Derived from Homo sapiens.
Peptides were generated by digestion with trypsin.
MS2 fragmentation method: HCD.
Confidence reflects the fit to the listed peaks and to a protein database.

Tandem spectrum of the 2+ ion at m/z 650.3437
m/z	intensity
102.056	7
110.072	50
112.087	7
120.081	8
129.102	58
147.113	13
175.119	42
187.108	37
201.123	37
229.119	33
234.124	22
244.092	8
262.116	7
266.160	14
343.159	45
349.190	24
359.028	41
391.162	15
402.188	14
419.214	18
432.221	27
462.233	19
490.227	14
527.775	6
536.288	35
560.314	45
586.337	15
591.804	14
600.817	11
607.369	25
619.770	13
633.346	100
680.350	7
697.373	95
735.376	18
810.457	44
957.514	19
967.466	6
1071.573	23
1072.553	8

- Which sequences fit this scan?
  VENFIHKQER [0.99]

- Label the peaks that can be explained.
  immonium E = 102.056, immonium H = 110.072, immonium R-NH3 = 112.087, immonium F = 120.081, y1+ = 175.119, a2+ = 201.123, b2+ = 229.119, int NF-CO = 234.124, int EN = 244.092, int NF = 262.116, int HK = 266.160, b3+ = 343.159, y5++ = 349.190, int ENF = 391.162, y3+ = 432.221, a4+ = 462.233, b4+ = 490.227, y8-NH3++ = 527.775, y8++ = 536.288, y4+ = 560.314, y9-H2O++ = 591.804, y9++ = 600.817, y5-NH3+ = 680.350, y5+ = 697.373, y6+ = 810.457, y7+ = 957.514, y8+ = 1071.573